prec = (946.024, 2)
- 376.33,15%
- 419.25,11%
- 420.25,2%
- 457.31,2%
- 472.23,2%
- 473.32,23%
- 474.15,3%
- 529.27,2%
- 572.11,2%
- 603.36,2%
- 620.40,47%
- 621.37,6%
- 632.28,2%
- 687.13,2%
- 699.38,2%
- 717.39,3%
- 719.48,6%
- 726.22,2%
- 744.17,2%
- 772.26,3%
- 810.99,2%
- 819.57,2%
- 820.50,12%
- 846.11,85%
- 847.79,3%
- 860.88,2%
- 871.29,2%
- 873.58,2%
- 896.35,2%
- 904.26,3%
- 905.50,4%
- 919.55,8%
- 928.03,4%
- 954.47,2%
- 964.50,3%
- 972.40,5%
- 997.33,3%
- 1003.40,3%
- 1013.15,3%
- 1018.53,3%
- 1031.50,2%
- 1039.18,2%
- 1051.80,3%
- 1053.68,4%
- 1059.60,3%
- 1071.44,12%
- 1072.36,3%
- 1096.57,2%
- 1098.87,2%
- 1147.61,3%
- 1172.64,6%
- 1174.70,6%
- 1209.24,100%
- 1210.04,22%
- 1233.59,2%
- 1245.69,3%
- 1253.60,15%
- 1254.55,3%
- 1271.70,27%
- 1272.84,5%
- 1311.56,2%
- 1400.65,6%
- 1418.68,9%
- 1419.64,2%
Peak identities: {"376.33": "y1", "473.32": "y2", "474.15": "y2 isotope", "603.36": "y3-NH3", "620.40": "y3", "621.37": "y3 isotope", "719.48": "y4", "820.50": "y5", "846.11": "y13++", "919.55": "y6", "954.47": "b9-H2O", "972.40": "b9", "1071.44": "b10", "1072.36": "b10 isotope", "1147.61": "y8", "1172.64": "b11", "1253.60": "b12-H2O", "1254.55": "b12-H2O isotope", "1271.70": "b12", "1272.84": "b12 isotope", "1400.65": "b13-H2O", "1418.68": "b13", "1419.64": "b13 isotope"}
Sequence: VTPPEGYEVVTVFPK[TMT6plex] - 99%
Mods: a TMT 6/10/11-plex tag on K15; Calculated monoisotopic mass: 1890.0342 Da; Backbone bonds with an ion: 8 of 14; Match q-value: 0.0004

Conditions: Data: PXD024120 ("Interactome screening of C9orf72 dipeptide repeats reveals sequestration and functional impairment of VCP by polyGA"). The specimen is from Homo sapiens. The sample: strain: HEK293T; material: cells; extract: streptavidin pull-down of biotinylated proteins; mixed conditions: BioID2 alone, BioID2-polyGP, -polyGA, -polyPA, -polyGR, -polyPR, pools. Enzymatic digestion was performed using trypsin. These are CID spectra acquired on Orbitrap Fusion Lumos. The fragment scans are low resolution (about ±0.5 m/z).